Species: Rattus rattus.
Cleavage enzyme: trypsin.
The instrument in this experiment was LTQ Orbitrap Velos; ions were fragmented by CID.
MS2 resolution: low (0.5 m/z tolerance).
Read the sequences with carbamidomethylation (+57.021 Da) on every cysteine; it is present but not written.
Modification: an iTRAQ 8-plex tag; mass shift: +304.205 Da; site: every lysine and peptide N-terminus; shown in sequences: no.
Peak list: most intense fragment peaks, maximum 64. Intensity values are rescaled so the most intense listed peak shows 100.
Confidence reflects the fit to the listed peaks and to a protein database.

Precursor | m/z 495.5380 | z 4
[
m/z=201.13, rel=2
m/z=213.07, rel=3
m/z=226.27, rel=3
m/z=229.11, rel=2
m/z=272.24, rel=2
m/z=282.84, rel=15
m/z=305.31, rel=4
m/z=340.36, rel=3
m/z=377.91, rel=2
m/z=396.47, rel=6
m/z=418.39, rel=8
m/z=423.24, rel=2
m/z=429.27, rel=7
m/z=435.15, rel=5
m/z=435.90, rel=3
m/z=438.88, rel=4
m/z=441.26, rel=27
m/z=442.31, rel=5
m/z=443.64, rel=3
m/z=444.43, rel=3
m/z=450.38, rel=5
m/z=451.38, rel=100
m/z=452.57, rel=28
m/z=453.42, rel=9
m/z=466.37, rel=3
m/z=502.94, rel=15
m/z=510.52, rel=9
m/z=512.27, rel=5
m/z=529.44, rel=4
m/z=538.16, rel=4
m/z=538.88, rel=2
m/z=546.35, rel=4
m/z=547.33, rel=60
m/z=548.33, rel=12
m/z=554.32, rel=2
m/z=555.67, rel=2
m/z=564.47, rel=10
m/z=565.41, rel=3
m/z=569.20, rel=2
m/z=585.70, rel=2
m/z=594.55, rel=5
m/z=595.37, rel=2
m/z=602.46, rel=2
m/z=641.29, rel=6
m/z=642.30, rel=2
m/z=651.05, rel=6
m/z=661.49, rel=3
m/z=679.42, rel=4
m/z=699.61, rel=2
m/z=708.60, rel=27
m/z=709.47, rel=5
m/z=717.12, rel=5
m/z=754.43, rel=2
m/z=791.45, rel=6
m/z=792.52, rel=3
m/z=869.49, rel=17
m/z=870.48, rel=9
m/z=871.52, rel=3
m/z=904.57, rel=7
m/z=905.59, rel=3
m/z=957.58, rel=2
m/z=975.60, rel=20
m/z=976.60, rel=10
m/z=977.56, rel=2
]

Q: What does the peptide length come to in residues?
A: 12 residues long.

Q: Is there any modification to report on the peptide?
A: Reportable modification: yes; oxidation on M4.

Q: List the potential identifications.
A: LEPM[Oxidation]IAPDLDLK
Estimated probability: 0.99
Alternatives: nothing close

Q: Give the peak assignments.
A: {"y1+ +K": 451.38, "y2+ +L": 564.47, "y2++": 282.84, "y3+ +D": 679.42, "y6++ +PDL": 502.94, "y10++": 717.12, "b1+ +L": 418.39, "b2+ +E": 547.33, "b4+ +PM[Oxidation]": 791.45, "b5+ +I": 904.57, "b6+ +A": 975.60, "b10++": 708.60, "y3-H2O+": 661.49, "b6-H2O+": 957.58, "y1+ isotope": 452.57, "b2+ isotope": 548.33, "y2+ isotope": 565.41, "b5+ isotope": 905.59, "b6+ isotope": 976.60}

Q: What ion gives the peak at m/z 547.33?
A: The signal at m/z 547.33 is annotated b2+: the first 2 residues (LE), charge 1+.

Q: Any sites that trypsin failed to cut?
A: No.

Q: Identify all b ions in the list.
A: b1, b2, b4, b5, b6 and b10.